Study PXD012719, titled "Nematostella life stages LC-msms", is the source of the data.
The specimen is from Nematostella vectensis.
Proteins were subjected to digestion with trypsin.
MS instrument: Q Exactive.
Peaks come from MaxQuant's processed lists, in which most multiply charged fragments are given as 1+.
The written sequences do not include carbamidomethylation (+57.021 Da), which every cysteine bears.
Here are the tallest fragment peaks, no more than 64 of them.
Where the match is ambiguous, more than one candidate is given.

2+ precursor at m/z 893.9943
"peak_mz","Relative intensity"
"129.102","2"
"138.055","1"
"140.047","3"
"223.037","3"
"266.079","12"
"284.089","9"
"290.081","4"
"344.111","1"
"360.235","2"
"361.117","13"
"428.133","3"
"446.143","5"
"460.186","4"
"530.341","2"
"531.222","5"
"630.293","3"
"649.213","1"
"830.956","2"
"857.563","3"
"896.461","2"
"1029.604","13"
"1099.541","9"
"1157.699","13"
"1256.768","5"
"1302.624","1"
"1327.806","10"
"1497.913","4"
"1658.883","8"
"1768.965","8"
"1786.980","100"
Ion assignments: y3 +GRK at 360.235 | y5 +AV at 530.341 | y8 +TIL at 857.563 | y10 +GD at 1029.604 | y11 +K at 1157.699 | y12 +V at 1256.768 | y13 +A at 1327.806 | y15 +AV at 1497.913 | b2 +CE at 290.081 | b3 +A at 361.117 | b4 +V at 460.186 | b5 +A at 531.222 | b6 +V at 630.293 | y1-H2O at 129.102 | prec at 1786.980
Top candidate: CEAVAVKGDTILAVGRK (near certain)
Mods: only the fixed ones
Calculated mass: 1785.9771 Da
Error: -1.7 ppm
Share of listed intensity explained: 73%
Bonds covered: 9 of 16
Order not shown by the fragments: C1-E2, G8-D9, T10-L12, A13-V14, G15-K17